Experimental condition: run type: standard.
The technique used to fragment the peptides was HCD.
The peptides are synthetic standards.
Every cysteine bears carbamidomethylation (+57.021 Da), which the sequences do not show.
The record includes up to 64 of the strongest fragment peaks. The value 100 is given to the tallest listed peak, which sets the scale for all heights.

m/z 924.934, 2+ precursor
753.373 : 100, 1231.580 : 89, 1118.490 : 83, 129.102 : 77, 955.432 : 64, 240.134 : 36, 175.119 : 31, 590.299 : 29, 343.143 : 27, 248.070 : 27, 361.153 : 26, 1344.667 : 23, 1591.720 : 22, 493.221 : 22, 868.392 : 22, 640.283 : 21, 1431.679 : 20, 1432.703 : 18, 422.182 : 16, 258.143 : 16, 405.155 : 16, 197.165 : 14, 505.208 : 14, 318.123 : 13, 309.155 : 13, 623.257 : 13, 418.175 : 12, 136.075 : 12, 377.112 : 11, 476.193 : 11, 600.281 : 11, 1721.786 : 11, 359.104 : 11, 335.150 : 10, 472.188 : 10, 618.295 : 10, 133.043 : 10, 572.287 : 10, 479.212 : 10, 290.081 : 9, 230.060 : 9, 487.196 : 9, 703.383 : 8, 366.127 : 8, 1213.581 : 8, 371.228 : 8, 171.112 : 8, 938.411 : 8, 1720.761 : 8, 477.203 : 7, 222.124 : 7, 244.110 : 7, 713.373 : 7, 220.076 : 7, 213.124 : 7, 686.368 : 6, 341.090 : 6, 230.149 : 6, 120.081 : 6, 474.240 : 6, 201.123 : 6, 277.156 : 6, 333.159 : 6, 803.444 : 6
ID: KECSILYSDIFASCR
Chance of being right: 99%
Alternatives: n/a
PTMs: only the fixed ones; Formula: C79H125N21O26S2; Observed mass: 1847.853 Da; Order taken from the database: none
Fragment assignments:
120.081 → imm(F)
133.043 → imm(C(cam))
136.075 → imm(Y)
175.119 → y1
201.123 → int(SI)
220.076 → int(CS-CO)
230.060 → int(CS-H2O)
230.149 → a2
240.134 → b2-H2O
248.070 → int(CS)
258.143 → b2
277.156 → int(LY)
290.081 → int(EC)
318.123 → y2-NH3
335.150 → y2
343.143 → int(CSI-H2O)
359.104 → int(ECS-H2O)
361.153 → int(CSI)
366.127 → int(YSD)
377.112 → int(ECS)
405.155 → y3-NH3
418.175 → b3
422.182 → y3
474.240 → int(CSIL)
476.193 → y4-NH3
479.212 → int(LYSD)
487.196 → b4-H2O
493.221 → y4
505.208 → b4
590.299 → a5
600.281 → b5-H2O
618.295 → b5
623.257 → y5-NH3
640.283 → y5
713.373 → b6-H2O
753.373 → y6
868.392 → y7
938.411 → y8-NH3
955.432 → y8
1118.490 → y9
1213.581 → y10-H2O
1231.580 → y10
1344.667 → y11
1431.679 → y12
1591.720 → y13
1720.761 → y14